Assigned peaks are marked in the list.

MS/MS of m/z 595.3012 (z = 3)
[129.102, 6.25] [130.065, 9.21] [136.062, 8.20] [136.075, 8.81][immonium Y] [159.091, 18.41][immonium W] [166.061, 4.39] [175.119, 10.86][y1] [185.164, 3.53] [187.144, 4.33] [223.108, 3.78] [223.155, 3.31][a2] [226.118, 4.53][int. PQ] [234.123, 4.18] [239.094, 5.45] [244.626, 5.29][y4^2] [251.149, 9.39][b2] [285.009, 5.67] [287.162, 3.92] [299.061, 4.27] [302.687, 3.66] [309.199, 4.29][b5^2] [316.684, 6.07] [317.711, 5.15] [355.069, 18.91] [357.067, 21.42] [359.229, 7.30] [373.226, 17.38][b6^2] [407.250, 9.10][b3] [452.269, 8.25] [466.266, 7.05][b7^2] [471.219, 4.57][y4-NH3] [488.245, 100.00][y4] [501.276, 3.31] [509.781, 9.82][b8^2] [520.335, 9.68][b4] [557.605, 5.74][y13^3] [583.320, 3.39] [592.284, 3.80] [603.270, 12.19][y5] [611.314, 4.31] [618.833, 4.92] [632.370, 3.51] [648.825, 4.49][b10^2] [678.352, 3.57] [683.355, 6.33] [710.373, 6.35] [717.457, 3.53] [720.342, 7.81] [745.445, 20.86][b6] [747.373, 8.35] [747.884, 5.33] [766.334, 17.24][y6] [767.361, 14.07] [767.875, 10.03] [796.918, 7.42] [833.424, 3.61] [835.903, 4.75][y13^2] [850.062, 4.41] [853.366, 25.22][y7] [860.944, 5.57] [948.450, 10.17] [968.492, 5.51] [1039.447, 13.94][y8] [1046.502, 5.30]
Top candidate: LHRLPQWSYDPSER
Estimated probability: 0.99
Modifications: none; Elemental formula: C80H118N24O23; Theoretical neutral mass: 1782.8802 Da; Error: +0.9 ppm; Intensity explained: 55%; Taxon: Caulobacter vibrioides; Measured neutral mass: 1782.882 Da

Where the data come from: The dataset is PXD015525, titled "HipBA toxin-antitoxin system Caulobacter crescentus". Sample origin: Caulobacter vibrioides NA1000. Recorded for this sample: strain: NA1000; material: cells; genotype: wild type; time: exponential phase; medium: PYE; extract: SCX fraction, IMAC phosphopeptide enrichment. Proteolysis was carried out with trypsin. Run on Q Exactive, fragmented with HCD.